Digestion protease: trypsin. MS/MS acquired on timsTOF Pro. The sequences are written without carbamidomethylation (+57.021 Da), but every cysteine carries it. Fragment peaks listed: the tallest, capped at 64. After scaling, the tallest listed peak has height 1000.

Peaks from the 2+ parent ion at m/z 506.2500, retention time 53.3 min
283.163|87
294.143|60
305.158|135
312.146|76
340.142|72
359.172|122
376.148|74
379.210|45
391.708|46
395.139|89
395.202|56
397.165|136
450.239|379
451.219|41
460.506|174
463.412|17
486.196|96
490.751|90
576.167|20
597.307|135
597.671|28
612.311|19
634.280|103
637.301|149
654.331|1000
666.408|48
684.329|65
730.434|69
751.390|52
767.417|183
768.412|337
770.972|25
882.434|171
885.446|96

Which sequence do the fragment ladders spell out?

Given a precursor m/z of 506.2500 and a charge of 2+, the neutral mass equals 1010.485 Da.

y fragments, read from the C-terminus, starting with one water and one proton (19.018):
y? 379.210: +360.192 = a gap of unknown composition
y? 450.239: +71.029 = A
y? 597.307: +147.068 = F
y? 654.331: +57.024 = G
y? 767.417: +113.086 = L/I
y? 882.434: +115.017 = D
MH+ minus the last y ion: 129.06 = E

Result: EDLGFA[360.192], incomplete where a mass is shown. Each L may be isoleucine.

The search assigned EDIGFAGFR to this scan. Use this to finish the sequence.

360.192 Da is GFR, whose residues add up to 360.191.
Total: 1010.482 Da calculated, 1010.485 Da from the precursor.

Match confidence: 0.99
Fragment annotation:
305.158 → y2-NH3
340.142 → b3-H2O
379.210 → y3
397.165 → b4-H2O
450.239 → y4
597.307 → y5
637.301 → y6-NH3
654.331 → y6
767.417 → y7
882.434 → y8